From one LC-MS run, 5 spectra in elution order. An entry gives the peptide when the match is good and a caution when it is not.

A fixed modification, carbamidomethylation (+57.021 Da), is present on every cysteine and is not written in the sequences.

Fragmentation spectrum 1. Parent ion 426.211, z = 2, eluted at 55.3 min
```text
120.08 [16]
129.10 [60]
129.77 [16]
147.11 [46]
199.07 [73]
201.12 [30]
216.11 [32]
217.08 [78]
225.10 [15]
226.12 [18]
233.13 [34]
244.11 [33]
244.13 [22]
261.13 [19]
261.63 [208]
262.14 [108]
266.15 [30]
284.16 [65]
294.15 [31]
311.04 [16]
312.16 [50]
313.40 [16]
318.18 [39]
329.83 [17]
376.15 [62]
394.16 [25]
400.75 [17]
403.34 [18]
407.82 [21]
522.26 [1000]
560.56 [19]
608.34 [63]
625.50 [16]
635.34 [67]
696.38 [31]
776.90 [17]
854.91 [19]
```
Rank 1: ESIPYDK (low, 45%) or none of these (low, 55%)
Precursor neutral mass: 850.407 Da
Peak assignments: 147.11: y1, 262.14: y2, 522.26: y4, 261.63: y4++, 635.34: y5, 318.18: y5++, 217.08: b2, 129.10: y1-H2O, 244.13: y2-H2O, 199.07: b2-H2O, 312.16: b3-H2O, 201.12: int(SI), 233.13: int(PY-CO), 261.13: int(PY), 376.15: int(PYD)

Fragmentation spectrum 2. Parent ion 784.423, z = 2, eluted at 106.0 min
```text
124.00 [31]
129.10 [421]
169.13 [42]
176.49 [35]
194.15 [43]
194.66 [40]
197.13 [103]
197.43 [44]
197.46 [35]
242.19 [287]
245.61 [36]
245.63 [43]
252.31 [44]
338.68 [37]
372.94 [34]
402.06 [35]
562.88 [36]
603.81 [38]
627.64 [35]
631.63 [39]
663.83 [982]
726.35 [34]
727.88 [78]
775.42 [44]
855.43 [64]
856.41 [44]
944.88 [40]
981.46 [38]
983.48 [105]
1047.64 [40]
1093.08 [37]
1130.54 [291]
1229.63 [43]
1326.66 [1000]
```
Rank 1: not identified
Precursor neutral mass: 1566.831 Da

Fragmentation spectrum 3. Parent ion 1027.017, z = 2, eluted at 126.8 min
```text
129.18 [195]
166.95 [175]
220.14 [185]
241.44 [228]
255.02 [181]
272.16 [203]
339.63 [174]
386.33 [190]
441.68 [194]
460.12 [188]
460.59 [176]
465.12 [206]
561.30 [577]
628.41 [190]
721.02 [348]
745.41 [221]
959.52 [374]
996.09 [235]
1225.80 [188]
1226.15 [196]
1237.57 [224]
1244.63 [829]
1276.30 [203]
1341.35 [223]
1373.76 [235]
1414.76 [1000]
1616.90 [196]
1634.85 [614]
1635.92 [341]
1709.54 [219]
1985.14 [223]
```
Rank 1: not identified
Precursor neutral mass: 2052.019 Da

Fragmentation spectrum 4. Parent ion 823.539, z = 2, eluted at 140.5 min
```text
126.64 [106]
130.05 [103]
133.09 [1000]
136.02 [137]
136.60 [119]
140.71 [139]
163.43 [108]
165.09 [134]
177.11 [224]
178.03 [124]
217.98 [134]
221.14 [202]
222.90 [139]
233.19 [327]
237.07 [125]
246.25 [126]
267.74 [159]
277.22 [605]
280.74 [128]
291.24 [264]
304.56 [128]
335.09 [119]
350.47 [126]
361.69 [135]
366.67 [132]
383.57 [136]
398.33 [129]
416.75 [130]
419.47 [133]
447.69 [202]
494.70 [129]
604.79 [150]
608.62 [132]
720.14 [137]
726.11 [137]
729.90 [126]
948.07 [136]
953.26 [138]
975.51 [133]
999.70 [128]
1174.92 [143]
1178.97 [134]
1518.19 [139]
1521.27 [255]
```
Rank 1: unidentified
Precursor neutral mass: 1645.063 Da

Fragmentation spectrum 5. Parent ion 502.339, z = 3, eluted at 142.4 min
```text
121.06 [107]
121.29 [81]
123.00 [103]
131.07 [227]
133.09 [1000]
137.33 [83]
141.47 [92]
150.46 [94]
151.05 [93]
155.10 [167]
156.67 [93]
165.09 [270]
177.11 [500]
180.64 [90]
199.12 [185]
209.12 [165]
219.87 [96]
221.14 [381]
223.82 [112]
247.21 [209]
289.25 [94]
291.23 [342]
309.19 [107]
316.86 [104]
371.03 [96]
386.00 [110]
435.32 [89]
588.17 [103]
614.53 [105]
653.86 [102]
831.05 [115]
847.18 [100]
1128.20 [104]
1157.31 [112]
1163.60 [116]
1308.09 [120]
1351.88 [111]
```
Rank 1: unidentified
Precursor neutral mass: 1503.995 Da

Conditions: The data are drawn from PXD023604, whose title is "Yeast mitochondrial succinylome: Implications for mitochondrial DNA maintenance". Organism(s): Saccharomyces cerevisiae. Sample conditions: material: mitochondria (mitoplasts); genotype: wild type; extract: anti-succinyllysine enrichment. Protein cleavage by trypsin. These are HCD spectra acquired on LTQ Orbitrap Elite.